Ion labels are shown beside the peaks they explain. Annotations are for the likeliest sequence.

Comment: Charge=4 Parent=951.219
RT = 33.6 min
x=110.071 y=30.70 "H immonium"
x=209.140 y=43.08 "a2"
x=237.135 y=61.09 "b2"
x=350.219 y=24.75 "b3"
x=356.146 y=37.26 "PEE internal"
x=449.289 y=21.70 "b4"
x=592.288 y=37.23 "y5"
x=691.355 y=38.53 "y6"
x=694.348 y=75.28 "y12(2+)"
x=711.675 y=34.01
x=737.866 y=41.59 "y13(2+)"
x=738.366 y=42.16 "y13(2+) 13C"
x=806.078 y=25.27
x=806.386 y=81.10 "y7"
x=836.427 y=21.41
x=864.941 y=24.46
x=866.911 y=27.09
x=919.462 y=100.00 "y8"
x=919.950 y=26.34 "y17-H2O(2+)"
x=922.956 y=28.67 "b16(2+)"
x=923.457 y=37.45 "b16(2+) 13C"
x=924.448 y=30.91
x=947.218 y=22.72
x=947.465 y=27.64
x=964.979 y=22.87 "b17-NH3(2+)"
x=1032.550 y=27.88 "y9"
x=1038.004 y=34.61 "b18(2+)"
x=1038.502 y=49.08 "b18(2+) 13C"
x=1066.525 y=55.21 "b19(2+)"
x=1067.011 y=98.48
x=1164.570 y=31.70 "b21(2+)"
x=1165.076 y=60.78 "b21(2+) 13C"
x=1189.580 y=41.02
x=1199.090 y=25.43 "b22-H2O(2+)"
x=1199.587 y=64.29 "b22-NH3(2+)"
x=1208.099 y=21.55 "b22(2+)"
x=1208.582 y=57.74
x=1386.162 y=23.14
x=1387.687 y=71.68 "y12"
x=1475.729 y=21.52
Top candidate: HVIVHEDDHVHLGDQLTEGPVSPEEILDVCGKER [0.90]
PTMs: none
Chemical formula: C163H257N47O56S
Calculated monoisotopic mass: 3800.8428 Da
Source protein: DNA-directed RNA polymerase subunit beta' (rpoC, B2UQY1)
Position in protein: 1186-1219
Precursor neutral mass: 3800.847 Da

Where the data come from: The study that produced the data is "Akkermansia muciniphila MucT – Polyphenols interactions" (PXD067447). The sample comes from Akkermansia muciniphila ATCC BAA-835. Conditions of this sample: strain: MucT (ATCC BAA-835); material: cells; medium: basal medium; treatment: vehicle control; time: 21 h. Proteolysis was carried out with trypsin. Spectra from Orbitrap Exploris 480, fragmentation method HCD.